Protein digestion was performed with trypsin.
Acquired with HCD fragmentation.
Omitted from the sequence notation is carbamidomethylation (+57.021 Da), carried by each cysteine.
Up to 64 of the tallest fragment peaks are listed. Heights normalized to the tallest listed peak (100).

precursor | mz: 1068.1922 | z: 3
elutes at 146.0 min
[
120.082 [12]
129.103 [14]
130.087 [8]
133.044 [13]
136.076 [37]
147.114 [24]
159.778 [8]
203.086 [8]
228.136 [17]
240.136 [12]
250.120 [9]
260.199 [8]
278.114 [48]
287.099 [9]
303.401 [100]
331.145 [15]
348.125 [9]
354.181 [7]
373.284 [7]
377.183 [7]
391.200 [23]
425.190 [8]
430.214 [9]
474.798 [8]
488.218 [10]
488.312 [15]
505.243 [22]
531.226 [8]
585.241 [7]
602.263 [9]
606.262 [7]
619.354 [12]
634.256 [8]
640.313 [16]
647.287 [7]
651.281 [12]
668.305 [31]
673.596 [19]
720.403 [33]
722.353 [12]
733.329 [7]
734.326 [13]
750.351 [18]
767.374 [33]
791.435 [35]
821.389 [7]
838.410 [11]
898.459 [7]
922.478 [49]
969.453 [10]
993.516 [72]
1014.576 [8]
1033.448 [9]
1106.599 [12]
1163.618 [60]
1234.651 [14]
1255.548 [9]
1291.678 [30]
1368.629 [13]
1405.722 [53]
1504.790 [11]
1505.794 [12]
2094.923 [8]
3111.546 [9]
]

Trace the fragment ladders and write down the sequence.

The neutral mass calculated from the precursor m/z 1068.1922 and charge 3+ is 3201.555 Da.

Stepping through the y ions from the C-terminus, beginning from water plus a proton (19.018):
y1 147.114: +128.096 = K
y2 260.199: +113.085 = L/I
y3 373.284: +113.085 = L/I
y4 488.312: +115.028 = D
y5 619.354: +131.042 = M
y6 720.403: +101.049 = T
y7 791.435: +71.032 = A
y8 922.478: +131.043 = M
y9 993.516: +71.038 = A
y10 1106.599: +113.083 = L/I
y11 1163.618: +57.019 = G
y12 1234.651: +71.033 = A
y13 1291.678: +57.027 = G
y14 1405.722: +114.044 = N
y15 1504.790: +99.068 = V
Last y ion to whole peptide (MH+): 1697.77 = a gap that this step does not resolve

b ladder as read from the N-terminus, with a proton (1.007) as the base:
b2 278.114: +277.107 = perhaps N + Y (order unknown)
b3 391.200: +113.086 = L/I
b4 505.243: +114.043 = N
b5 668.305: +163.062 = Y
b6 767.374: +99.069 = V
b7 838.410: +71.036 = A
b8 969.453: +131.043 = M
b? 1255.548: +286.095 = a gap that this step does not resolve
b? 1368.629: +113.081 = L/I

The complement of y 1504.790 lies 330.15 from b 1368.629: a gap that this step does not resolve

Result: [277.107 Da]LNYVAM[286.095 Da]L[330.15 Da]VNGAGLAMATMDLLK, incomplete where a mass is shown. L is written for L/I.

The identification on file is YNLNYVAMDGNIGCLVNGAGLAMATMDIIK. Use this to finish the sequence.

277.107 = YN (calculated 277.106)
286.095 = DGN (calculated 286.091)
330.15 = GC[Carbamidomethyl]L (calculated 330.136)
Total: 3201.533 Da calculated, 3201.555 Da from the precursor.

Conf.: 0.99
Ion assignments: y9 (993.516) | y11 (1163.618) | y14 (1405.722) | y8 (922.478) | b2 (278.114) | imm. Y (136.076) | y7 (791.435) | b6 (767.374) | y6 (720.403) | b5 (668.305) | y13 (1291.678) | y1 (147.114) | b3 (391.200) | b4 (505.243) | b6-NH3 (750.351) | int NL (228.136) | a5 (640.313) | int IGC (331.145) | y4 (488.312) | y12 (1234.651) | y1-H2O (129.103) | b12 (1368.629) | imm. C(cam) (133.044) | b5-NH3 (651.281) | y10 (1106.599) | y5 (619.354) | y15 iso1 (1505.794) | y15 (1504.790) | b7 (838.410) | b8 (969.453) | b4-NH3 (488.218) | a2 (250.120) | int TMD (348.125) | int DGN (287.099) | int GCLV (430.214) | b11 (1255.548) | int AM (203.086) | y2 (260.199) | y1-NH3 (130.087) | b7-NH3 (821.389) | y3 (373.284) | int NYV (377.183)